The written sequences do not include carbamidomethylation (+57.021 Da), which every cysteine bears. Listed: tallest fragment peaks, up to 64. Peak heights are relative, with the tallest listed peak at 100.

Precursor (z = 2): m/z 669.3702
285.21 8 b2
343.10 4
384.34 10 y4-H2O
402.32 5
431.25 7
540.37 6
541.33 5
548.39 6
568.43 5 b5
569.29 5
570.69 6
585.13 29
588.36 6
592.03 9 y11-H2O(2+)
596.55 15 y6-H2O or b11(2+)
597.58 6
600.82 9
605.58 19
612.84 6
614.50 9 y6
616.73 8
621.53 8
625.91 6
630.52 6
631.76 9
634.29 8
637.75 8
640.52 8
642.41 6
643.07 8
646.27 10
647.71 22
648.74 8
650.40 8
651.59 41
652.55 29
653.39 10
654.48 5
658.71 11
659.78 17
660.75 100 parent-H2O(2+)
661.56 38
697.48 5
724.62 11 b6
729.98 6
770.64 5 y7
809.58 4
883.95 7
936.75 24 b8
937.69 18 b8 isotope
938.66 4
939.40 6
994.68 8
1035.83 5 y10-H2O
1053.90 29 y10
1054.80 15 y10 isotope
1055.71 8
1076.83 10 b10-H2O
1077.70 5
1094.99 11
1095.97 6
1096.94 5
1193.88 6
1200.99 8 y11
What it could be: {"HFGLLRPDGTPK": 0.99}
PTMs: none | Molecular formula: C61H96N18O16 | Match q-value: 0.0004

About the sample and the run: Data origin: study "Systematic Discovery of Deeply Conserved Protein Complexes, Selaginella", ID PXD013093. The sample originates from Selaginella moellendorffii. Sample details: run type: fraction series; material: green tissue; extract: native protein extract, size exclusion chromatography; fraction: SEC fraction 30. enzyme=trypsin. Note that the instrument was Orbitrap Fusion Lumos. Low-resolution MS/MS; allow 0.5 m/z on fragment masses.